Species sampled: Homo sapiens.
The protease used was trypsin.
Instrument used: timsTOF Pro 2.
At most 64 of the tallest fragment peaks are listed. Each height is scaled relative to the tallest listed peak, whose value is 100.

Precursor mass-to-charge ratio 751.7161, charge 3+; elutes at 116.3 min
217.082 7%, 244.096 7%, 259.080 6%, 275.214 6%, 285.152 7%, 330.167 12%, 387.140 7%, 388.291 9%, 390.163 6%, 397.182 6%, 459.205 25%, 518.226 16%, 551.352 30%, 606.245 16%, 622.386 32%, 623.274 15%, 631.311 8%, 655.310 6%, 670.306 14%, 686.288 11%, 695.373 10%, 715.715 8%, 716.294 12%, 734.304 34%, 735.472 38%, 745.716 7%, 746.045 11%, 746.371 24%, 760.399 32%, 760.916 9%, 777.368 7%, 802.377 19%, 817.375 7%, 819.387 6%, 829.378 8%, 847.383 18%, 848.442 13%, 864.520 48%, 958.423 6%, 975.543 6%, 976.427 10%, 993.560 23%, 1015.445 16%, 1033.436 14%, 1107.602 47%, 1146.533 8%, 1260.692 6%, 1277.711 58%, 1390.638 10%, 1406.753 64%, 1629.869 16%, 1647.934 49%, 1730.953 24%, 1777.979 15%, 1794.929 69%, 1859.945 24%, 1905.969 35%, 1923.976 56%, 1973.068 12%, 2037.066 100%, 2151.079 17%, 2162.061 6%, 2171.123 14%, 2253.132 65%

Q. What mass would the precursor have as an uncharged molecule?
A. By the relation M = (m/z − 1.00728) × 3, M is 2252.126 Da.

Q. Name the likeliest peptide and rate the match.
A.
* TDLEM(ox)QIEGLNEELAYLKK, probability 99%

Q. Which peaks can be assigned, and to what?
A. 217.082: b2, 330.167: b3, 388.291: y3, 459.205: b4, 518.226: int(LEM(ox)Q), 551.352: y4, 606.245: b5, 622.386: y5, 670.306: b6-CH4SO, 695.373: y12-NH3^2, 716.294: b6-H2O, 734.304: b6, 735.472: y6, 745.716: precursor-H2O^3, 746.045: precursor-NH3^3, 819.387: a7, 829.378: b7-H2O, 847.383: b7, 864.520: y7, 958.423: b8-H2O, 975.543: y8-H2O, 976.427: b8, 993.560: y8, 1015.445: b9-H2O, 1033.436: b9, 1107.602: y9, 1146.533: b10, 1260.692: y11-NH3, 1277.711: y11, 1406.753: y12, 1629.869: y14-H2O, 1794.929: y15, 1905.969: y16-H2O, 1923.976: y16, 1973.068: y17-CH4SO, 2037.066: y17, 2253.132: precursor

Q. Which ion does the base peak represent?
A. mz=2037.066; ion=y17; description=the last 17 residues (LEMQIEGLNEELAYLKK), charge 1+

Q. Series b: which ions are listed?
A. b2, b3, b4, b5, b6, b7, b8, b9 and b10.

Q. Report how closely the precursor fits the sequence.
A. theoretical_mz=751.7155; error=+0.8 ppm.